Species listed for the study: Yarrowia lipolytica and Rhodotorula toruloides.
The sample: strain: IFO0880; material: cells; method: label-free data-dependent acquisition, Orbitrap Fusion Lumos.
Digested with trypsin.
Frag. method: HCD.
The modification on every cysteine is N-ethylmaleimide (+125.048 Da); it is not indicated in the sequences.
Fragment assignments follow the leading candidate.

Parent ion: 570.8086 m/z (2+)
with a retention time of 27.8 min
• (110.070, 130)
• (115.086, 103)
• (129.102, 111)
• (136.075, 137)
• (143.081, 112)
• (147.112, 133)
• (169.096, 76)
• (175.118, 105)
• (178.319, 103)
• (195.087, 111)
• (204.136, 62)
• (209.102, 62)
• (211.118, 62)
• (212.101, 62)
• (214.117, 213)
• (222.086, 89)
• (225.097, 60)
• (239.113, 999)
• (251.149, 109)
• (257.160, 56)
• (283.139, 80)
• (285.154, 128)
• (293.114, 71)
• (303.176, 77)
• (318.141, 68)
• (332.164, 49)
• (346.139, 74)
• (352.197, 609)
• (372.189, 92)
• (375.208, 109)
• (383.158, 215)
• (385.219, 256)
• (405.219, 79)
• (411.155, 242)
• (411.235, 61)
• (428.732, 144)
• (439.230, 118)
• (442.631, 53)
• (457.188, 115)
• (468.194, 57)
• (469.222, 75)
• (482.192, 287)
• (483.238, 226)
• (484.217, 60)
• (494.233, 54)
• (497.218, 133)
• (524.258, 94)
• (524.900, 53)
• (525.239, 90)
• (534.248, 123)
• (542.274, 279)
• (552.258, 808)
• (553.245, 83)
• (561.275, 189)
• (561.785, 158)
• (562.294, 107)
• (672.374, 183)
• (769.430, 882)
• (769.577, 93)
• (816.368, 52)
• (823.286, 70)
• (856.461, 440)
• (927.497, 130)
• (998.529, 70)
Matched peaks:
115.09	a2
143.08	b2
175.12	y1
214.12	b3
257.16	a4
285.15	b4
303.18	y3
372.19	b5
385.22	y8^2
428.73	y9^2
562.29	precursor-NH3^2
672.37	y7
769.43	y8
856.46	y9
927.50	y10
998.53	y11
Call: AAAASPAQGLAGR [99%]
Modifications: none; Molecular formula: C47H81N17O16; Mass error: -1.8 ppm; Explained intensity: 30%; Cleavages seen: 7 of 12; Observed mass: 1139.603 Da; Peptide ends: one end was not made by the enzyme